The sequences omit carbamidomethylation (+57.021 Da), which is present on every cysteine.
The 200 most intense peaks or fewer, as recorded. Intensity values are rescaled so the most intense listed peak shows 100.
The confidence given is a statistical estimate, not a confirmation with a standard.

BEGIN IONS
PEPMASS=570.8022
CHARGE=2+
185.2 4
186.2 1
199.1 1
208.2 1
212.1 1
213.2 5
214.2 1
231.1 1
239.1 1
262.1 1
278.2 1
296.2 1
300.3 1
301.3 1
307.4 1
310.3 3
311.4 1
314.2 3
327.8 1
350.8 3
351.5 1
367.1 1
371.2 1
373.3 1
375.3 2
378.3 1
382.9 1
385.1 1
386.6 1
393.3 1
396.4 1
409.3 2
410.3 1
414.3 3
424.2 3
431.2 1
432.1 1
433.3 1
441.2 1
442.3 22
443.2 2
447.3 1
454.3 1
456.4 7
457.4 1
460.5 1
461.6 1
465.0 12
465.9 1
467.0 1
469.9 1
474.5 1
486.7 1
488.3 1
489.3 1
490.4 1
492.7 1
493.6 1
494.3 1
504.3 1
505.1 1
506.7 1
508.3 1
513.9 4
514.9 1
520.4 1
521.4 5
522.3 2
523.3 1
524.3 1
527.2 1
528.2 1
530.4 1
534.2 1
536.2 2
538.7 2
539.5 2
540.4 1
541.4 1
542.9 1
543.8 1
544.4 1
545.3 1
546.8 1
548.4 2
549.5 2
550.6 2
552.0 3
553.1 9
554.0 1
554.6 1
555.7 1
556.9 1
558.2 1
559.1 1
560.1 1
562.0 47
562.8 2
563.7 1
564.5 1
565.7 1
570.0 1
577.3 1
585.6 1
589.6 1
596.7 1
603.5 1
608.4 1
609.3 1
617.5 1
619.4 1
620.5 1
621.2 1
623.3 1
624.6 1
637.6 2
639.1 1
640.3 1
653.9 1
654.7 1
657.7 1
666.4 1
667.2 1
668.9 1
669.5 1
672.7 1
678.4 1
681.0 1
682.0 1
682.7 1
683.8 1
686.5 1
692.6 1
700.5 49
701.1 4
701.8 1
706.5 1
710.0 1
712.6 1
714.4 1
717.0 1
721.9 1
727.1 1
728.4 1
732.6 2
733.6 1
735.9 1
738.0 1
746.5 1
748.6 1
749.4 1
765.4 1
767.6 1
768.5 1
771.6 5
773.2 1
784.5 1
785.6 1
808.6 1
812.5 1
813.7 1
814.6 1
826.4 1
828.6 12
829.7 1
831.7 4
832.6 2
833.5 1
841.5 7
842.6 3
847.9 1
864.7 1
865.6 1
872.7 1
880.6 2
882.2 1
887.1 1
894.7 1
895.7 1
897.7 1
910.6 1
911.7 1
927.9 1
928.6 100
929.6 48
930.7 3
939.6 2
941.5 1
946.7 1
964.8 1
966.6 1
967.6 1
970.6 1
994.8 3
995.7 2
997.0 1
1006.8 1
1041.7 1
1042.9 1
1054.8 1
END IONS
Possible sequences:
* VISGM(+15.99)DIVYK	high, 99%
Mods: oxidation on M5 | Matched intensity: 51% | Measured neutral mass: 1139.590 Da | Order taken from the database: G4-I7
Identified fragments: 185.2 is a2; 213.2 is b2; 310.3 is y2; 409.3 is y3; 410.3 is y3 M+1; 465.0 is y8++; 521.4 is y9++; 562.0 is prec-H2O++; 831.7 is b8; 832.6 is b8 M+1; 841.5 is y7; 842.6 is y7 M+1; 928.6 is y8; 929.6 is y8 M+1; 994.8 is b9; 995.7 is b9 M+1

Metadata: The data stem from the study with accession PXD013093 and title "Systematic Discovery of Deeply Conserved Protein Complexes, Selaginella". The sample was taken from Selaginella moellendorffii. Sample details: run type: fraction series; material: green tissue; extract: native protein extract, size exclusion chromatography; fraction: SEC fraction 33. The protease here was trypsin. Source instrument: Orbitrap Fusion Lumos. The fragment scans are low resolution (about ±0.5 m/z).